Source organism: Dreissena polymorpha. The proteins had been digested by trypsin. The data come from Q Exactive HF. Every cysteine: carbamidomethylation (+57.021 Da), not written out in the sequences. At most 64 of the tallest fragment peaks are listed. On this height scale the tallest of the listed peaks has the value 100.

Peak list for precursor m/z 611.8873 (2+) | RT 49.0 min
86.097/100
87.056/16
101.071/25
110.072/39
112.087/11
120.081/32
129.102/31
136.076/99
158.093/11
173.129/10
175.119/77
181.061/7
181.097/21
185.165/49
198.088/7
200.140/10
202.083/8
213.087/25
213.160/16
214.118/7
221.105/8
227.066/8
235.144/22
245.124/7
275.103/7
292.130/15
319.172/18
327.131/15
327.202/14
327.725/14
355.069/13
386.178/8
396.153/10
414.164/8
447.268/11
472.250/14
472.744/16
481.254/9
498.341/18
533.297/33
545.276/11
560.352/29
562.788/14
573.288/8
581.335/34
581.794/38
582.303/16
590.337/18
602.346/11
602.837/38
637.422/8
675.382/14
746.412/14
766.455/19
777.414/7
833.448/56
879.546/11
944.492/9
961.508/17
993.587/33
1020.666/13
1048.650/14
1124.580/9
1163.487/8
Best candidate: LVNIERPILR
Estimated probability: 98%
Lower-ranked matches: none
Formula: C55H99N17O14; Calculated monoisotopic mass: 1221.7557 Da; Error: +3.5 ppm; Share of listed intensity explained: 31%; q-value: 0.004; Protein: Aspartyl aminopeptidase (DPMN_074403, A0A9D3YJQ0); Location: 145-154; Precursor neutral mass: 1221.760 Da
Assigned peaks:
y1	175.119
y4	498.341
y5++	327.725
b2	213.160
b3	327.202
b9	1048.650
y1-NH3	158.093
y6-NH3	766.455
y7-NH3	879.546
y8-NH3	993.587
a2	185.165
imm(L/I)	86.097
imm(N)	87.056
imm(R-NH3)	112.087